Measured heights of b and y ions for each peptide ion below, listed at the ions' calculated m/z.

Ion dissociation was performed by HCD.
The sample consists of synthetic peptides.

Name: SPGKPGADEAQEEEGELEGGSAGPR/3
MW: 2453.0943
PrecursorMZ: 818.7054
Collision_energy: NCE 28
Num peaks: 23
175.1190 9 y1
185.0921 9 b2
272.1717 5 y2
301.1562 6 y7²⁺
329.1932 19 y3
400.2303 8 y4
487.2623 6 y5
544.2838 16 y6
601.3052 100 y7
713.3101 13 b14²⁺
730.3478 90 y8
806.3421 13 b16²⁺
843.4319 61 y9
862.8841 9 b17²⁺
972.4745 17 y10
1029.4960 42 y11
1038.4851 12 b11
1158.5386 15 y12
1167.5277 9 b12
1287.5812 10 y13
1296.5702 7 b13
1416.6238 7 y14
1425.6128 6 b14

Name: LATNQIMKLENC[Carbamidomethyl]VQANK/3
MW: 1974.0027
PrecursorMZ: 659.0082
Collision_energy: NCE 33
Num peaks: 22
147.1128 71 y1
185.1284 100 b2
261.1557 80 y2
286.1761 17 b3
332.1928 57 y3
400.2191 9 b4
460.2514 58 y4
528.2776 11 b5
559.3198 38 y5
602.3112 76 y10²⁺
667.8314 64 y11²⁺
719.3505 37 y6
724.3734 50 y12²⁺
788.4027 16 y13²⁺
833.3934 65 y7
845.4242 47 y14²⁺
895.9480 58 y15²⁺
931.4666 42 y16²⁺
962.4360 85 y8
1075.5200 70 y9
1203.6150 38 y10
1334.6555 47 y11

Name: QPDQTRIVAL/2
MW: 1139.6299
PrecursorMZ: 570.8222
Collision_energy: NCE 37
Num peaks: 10
132.1019 100 y1
203.1390 64 y2
341.1456 19 b3
458.2665 54 y8²⁺
469.7563 20 b8²⁺
505.2749 80 b9²⁺
672.4403 39 y6
800.4988 37 y7
915.5258 87 y8
1012.5786 17 y9

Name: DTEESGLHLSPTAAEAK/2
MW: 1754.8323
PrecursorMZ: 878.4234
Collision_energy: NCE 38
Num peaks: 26
147.1128 58 y1
217.0819 27 b2
218.1499 100 y2
346.1245 19 b3
347.1925 23 y3
418.2296 32 y4
475.1671 14 b4
489.2667 19 y5
512.7747 16 y10²⁺
590.3144 10 y6
619.2206 12 b6
641.3435 7 y13²⁺
687.3672 69 y7
732.3046 17 b7
774.3992 78 y8
869.3635 68 b8
887.4833 35 y9
982.4476 38 b9
1024.5422 37 y10
1069.4796 48 b10
1194.6477 8 y12
1267.5801 2 b12
1281.6797 10 y13
1338.6172 10 b13
1409.6543 9 b14
1410.7223 3 y14

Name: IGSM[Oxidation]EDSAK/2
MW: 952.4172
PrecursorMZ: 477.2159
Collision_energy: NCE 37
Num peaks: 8
147.1128 100 y1
171.1128 24 b2
305.1819 58 y3
420.2089 29 y4
549.2515 32 y5
696.2869 25 y6
783.3189 31 y7
840.3404 67 y8

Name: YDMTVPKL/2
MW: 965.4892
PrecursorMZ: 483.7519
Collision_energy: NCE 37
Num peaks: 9
132.1019 10 y1
260.1969 28 y2
279.0975 27 b2
357.2496 100 y3
456.3181 8 y4
511.1857 1 b4
557.3657 3 y5
688.4062 4 y6
803.4332 4 y7

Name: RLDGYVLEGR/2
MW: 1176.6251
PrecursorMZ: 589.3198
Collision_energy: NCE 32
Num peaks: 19
175.1190 20 y1
232.1404 100 y2
270.1924 6 b2
352.6899 1 b6²⁺
361.1830 3 y3
385.2194 74 b3
409.2320 2 b7²⁺
442.2408 2 b4
474.2671 5 y4
573.3355 5 y5
605.3042 11 b5
704.3726 27 b6
736.3988 3 y6
793.4203 70 y7
817.4567 22 b7
908.4472 18 y8
946.4993 55 b8
1003.5208 11 b9
1021.5313 23 y9